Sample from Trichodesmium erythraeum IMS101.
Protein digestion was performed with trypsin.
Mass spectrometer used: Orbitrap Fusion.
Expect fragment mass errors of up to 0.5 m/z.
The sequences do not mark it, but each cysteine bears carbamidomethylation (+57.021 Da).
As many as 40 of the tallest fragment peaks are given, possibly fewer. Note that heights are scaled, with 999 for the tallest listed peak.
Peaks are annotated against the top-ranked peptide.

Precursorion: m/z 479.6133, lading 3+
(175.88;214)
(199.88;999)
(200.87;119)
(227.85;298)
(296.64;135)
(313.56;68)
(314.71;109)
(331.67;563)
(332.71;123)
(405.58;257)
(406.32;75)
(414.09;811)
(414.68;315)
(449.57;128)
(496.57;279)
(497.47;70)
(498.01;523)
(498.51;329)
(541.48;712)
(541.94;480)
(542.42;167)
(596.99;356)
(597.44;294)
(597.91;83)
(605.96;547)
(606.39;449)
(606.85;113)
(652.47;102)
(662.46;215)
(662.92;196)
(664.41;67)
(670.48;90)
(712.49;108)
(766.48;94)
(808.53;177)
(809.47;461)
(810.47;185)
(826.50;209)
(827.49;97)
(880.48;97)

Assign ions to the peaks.
414.09 = y7²⁺; 541.48 = y10²⁺; 605.96 = y11²⁺; 498.01 = y9²⁺; 496.57 = b10²⁺; 662.46 = y12²⁺; 826.50 = y7; 449.57 = y8²⁺; 827.49 = y7 M+1; 880.48 = y8-NH3

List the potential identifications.
LLESPAPGIIDRR - 0.99

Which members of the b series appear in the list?
b10.

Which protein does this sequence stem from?
ATP synthase subunit alpha (atpA, Q112Z6), residues 129 to 141.

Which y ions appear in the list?
y7, y8, y9, y10, y11 and y12.

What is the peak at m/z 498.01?
At m/z 498.01 the ion is y9²⁺, which denotes the last 9 residues (PAPGIIDRR), charge 2+.